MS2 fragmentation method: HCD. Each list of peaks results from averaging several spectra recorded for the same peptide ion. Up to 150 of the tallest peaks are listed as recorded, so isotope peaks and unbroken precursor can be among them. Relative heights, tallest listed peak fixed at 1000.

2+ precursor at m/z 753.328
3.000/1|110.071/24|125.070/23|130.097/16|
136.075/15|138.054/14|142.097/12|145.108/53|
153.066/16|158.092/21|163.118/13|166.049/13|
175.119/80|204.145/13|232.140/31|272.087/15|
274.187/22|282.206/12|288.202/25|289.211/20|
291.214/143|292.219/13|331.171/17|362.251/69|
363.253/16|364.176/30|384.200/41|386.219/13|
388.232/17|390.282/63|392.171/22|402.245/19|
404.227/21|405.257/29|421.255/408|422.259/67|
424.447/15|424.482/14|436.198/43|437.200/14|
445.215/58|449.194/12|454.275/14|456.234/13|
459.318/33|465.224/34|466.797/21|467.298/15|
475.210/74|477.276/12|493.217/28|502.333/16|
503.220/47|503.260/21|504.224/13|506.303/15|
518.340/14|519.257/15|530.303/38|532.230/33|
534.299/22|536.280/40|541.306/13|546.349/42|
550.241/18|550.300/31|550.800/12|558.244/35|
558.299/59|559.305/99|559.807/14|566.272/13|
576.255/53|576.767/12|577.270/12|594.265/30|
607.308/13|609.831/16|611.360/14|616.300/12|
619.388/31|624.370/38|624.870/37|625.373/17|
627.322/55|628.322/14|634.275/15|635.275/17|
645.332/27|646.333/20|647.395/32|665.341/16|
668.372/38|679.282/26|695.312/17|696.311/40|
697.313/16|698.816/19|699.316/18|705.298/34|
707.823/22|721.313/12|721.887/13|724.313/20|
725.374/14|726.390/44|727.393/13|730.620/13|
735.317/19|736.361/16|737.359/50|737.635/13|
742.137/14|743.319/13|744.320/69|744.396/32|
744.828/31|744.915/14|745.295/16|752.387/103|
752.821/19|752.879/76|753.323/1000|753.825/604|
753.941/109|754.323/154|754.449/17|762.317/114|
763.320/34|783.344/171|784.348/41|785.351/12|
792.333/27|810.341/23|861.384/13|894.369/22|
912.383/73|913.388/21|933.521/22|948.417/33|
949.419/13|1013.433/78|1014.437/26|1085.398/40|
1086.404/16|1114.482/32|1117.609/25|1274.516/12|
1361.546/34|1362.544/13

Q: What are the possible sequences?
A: (+144.10)-SC(+57.02)TTESC(+57.02)DFVR, 99%

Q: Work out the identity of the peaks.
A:
753.323 parent++
753.825 parent++ isotope
421.255 y3
783.344 y6
754.323 parent++ 2nd isotope
175.119 y1
1013.433 y8
475.210 b3-H2O
912.383 y7
744.320 parent-H2O++
422.259 y3 isotope
576.255 b4-H2O
145.108 tag ion
784.348 y6 isotope
536.280 y4
696.311 y5
1085.398 b8
705.298 b5-H2O
465.224 a3
1114.482 y9
232.140 b1
744.828 parent-H2O++ isotope
594.265 b4
364.176 a2
493.217 b3
792.333 b6-H2O
679.282 y5-NH3
1014.437 y8 isotope
810.341 b6
274.187 y2
894.369 y7-H2O
392.171 b2
158.092 y1-NH3
404.227 y3-NH3
913.388 y7 isotope
697.313 y5 isotope
1086.404 b8 isotope
519.257 y4-NH3
566.272 a4
204.145 a1
1274.516 y10
785.351 y6 2nd isotope

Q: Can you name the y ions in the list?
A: y1, y2, y3, y4, y5, y6, y7, y8, y9 and y10.

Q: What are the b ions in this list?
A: b1, b2, b3, b4, b6 and b8.